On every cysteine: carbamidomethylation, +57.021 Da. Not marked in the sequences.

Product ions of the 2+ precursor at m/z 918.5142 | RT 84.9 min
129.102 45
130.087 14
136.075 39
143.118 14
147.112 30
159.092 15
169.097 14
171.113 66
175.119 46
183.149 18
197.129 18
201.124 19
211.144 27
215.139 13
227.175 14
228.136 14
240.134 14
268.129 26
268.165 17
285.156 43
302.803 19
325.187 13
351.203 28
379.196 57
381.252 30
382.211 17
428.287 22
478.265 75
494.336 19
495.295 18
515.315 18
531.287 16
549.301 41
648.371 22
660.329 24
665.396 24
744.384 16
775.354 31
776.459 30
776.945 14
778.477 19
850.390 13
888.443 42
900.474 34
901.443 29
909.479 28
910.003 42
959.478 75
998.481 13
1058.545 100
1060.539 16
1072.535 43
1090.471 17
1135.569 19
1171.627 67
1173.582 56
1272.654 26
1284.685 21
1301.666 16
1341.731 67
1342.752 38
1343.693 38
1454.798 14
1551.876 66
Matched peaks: 147.112 = y1 +K, 531.287 = y5, 660.329 = y6 +E, 775.354 = y7 +D, 888.443 = y8 +L, 959.478 = y9 +A, 1058.545 = y10 +V, 1171.627 = y11 +I, 1341.731 = y13 +GL, 1551.876 = y15 +PL, 171.113 = b1 +(ac)-K, 285.156 = b2 +N, 382.211 = b3 +P, 495.295 = b4 +L, 665.396 = b6 +GL, 778.477 = b7 +I, 129.102 = y1-H2O, 130.087 = y1-NH3, 201.124 = y2-NH3, 268.129 = b2-NH3, 478.265 = b4-NH3, 648.371 = b6-NH3, 143.118 = a1, 910.003 = p-NH3++, 183.149 = internal-PL-CO, 211.144 = internal-PL, 227.175 = internal-LI, 268.165 = internal-PLG, 325.187 = internal-NPL, 494.336 = internal-PLGLI
Candidates:
#1 (ac)-KNPLGLIVALDENQAAK: high, 85%
#2 K(ac)NPLGLIVALDENQAAK: very low, 5%
Monoisotopic mass: 1835.0153 Da | Intensity explained: 55% | Bond coverage: 12 of 16 | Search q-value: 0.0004 | Taxon: Mus musculus

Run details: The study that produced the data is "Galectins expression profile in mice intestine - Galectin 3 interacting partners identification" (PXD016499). The analysed material came from Mus musculus. The sample: strain: C57BL/6; material: jejunum enterocytes. Enzymatic digestion was performed using trypsin. The fragmentation method was HCD.